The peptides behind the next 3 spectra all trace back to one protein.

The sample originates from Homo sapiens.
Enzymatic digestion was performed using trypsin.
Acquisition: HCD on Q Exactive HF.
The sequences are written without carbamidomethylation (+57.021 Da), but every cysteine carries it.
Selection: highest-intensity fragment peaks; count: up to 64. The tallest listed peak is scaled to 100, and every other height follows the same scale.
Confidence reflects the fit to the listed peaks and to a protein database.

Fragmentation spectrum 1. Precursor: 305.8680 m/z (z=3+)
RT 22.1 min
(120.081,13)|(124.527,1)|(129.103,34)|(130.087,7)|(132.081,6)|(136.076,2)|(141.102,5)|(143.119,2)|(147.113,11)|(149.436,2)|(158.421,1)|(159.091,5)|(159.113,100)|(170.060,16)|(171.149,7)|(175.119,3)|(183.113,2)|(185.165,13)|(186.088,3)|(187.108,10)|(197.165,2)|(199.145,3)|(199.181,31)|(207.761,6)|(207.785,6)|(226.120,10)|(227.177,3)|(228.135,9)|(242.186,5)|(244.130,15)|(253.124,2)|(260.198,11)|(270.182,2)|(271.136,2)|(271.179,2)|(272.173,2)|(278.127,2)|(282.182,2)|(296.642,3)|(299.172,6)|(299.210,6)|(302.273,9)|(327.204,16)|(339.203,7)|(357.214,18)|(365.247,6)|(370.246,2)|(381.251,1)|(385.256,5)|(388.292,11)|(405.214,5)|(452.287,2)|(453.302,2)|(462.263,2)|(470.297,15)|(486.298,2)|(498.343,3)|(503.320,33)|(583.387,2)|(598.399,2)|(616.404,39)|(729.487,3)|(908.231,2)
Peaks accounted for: 159.113 [a2], 616.404 [y5], 129.103 [y1-18], 503.320 [y4], 199.181 [internal LL-28], 357.214 [internal LDK], 470.297 [internal LLDK], 244.130 [internal DK], 147.113 [y1], 388.292 [y3], 260.198 [y2], 187.108 [b2], 130.087 [y1-17], 365.247 [y6^2], 242.186 [y2-18], 227.177 [internal LL], 729.487 [y6], 598.399 [y5-18], 282.182 [b3-18], 486.298 [y4-17]
Suggested sequence: SVLLDKIK (prob. 99%)

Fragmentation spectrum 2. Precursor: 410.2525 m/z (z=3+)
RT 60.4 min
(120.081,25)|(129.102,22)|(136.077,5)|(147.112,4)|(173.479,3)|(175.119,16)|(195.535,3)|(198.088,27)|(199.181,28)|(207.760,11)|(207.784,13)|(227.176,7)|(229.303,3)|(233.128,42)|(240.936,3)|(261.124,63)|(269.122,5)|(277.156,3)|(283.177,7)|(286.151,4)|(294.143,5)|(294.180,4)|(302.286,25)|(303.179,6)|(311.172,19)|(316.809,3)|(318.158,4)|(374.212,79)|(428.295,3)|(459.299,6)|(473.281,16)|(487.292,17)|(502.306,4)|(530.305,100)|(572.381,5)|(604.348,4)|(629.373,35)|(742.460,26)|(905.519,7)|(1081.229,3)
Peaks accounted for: 530.305 [y5], 374.212 [y3], 261.124 [internal PY], 233.128 [internal PY-28], 629.373 [y6], 199.181 [a2], 742.460 [y7], 487.292 [b4], 175.119 [y1], 473.281 [y4], 905.519 [y8], 227.176 [b2], 303.179 [y2], 459.299 [a4], 136.077 [imm. Y], 286.151 [y2-17], 277.156 [internal YI]
Suggested sequence: LLPYIVGVAQR (prob. 99%)

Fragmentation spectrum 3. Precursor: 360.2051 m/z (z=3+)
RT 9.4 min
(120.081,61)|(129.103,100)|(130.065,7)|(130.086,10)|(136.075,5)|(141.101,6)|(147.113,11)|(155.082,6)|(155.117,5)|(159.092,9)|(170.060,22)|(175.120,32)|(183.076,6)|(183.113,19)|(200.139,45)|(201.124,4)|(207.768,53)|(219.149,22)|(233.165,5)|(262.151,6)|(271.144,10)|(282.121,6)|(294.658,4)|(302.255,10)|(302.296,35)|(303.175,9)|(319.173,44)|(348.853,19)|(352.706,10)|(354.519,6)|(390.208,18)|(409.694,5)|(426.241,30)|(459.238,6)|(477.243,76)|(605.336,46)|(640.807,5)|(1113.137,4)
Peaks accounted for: 477.243 [y5], 120.081 [imm. F], 605.336 [y6], 200.139 [a2], 319.173 [y3], 175.120 [y1], 426.241 [y8^2], 390.208 [y4], 352.706 [y7^2], 303.175 [y6^2], 262.151 [y2], 459.238 [y5-18], 294.658 [y6-17^2]
Suggested sequence: NLFVKSAGSR (prob. 99%)

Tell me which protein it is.
Collagen alpha-3(VI) chain (COL6A3, P12111).